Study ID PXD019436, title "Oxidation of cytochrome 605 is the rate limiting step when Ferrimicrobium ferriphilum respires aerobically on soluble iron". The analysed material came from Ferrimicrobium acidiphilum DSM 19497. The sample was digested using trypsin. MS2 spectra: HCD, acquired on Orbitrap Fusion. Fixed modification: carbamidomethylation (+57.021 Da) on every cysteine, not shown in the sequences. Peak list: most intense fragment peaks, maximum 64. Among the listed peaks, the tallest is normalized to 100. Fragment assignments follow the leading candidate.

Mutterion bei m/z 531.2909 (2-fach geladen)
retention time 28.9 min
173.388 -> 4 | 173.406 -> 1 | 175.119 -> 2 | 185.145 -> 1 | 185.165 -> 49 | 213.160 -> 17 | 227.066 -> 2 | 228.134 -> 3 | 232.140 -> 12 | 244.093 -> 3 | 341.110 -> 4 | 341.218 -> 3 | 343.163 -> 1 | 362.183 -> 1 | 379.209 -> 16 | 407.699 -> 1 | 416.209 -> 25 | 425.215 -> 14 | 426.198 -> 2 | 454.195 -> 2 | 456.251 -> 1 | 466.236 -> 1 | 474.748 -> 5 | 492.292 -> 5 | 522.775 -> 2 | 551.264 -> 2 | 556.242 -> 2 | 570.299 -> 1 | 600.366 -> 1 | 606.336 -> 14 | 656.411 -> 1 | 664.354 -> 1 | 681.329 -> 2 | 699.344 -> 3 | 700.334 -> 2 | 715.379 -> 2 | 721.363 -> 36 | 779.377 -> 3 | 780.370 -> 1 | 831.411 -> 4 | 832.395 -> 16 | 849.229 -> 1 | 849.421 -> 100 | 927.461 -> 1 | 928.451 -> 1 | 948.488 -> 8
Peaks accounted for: 175.119 (y1) | 232.140 (y2) | 379.209 (y3) | 492.292 (y4) | 606.336 (y5) | 721.363 (y6) | 849.421 (y7) | 425.215 (y7++) | 948.488 (y8) | 474.748 (y8++) | 213.160 (b2) | 341.218 (b3) | 362.183 (y3-NH3) | 831.411 (y7-H2O) | 832.395 (y7-NH3) | 416.209 (y7-H2O++) | 466.236 (y8-NH3++) | 185.165 (a2) | 522.775 (precursor-NH3++) | 228.134 (internal-VQ) | 244.093 (internal-QD) | 343.163 (internal-VQD)
Interpretation: LVQDNLFGR, probability 99%
Molecular formula: C47H76N14O14
Calculated mass: 1060.5665 Da
Error: +0.7 ppm
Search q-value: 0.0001
Source protein: Peptidase M20 dimerisation domain-containing protein (FEAC_27960, A0A0D8FQP2)
Residues: 117-125
Taxon: Ferrimicrobium acidiphilum
Measured neutral mass: 1060.567 Da
Order not fixed by the main ion series: none